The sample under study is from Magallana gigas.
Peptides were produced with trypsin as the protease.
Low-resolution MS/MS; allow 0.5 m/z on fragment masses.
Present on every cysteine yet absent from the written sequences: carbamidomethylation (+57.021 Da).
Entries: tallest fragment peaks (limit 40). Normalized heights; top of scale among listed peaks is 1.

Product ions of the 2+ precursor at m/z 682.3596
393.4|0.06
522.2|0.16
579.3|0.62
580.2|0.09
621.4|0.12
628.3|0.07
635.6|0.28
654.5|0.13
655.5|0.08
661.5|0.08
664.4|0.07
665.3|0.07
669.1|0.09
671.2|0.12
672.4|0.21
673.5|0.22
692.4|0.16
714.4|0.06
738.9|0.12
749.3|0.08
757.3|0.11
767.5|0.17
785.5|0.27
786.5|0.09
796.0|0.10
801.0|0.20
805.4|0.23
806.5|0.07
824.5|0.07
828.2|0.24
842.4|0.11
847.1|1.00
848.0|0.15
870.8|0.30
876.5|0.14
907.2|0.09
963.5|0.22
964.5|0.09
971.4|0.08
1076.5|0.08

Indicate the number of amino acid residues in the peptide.
The peptide has 13 residues.

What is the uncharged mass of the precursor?
1362.705 Da, the result of (m/z minus 1.00728) times 2.

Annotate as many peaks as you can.
y4 (522.2); y5 +G (579.3); y6 +L (692.4); y7 +L (805.4); y8 +A (876.5); y9 +S (963.5); y10 +L (1076.5); b7 (672.4); b8 +L (785.5); b9 +G (842.4); b7-H2O (654.5); b8-H2O (767.5); b9-H2O (824.5); p-H2O++ (673.5); y5 M+1 (580.2); b8 M+1 (786.5); y7 M+1 (806.5); y9 M+1 (964.5)

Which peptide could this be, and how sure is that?
SSLLSALLGEMDK (prob. 0.99)

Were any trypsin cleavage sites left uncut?
None present.

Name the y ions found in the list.
y4, y5, y6, y7, y8, y9 and y10.

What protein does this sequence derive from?
ABC-type glutathione-S-conjugate transporter (A0A8W8KS48), residues 701 to 713; it is shared, with other genes numbering 1.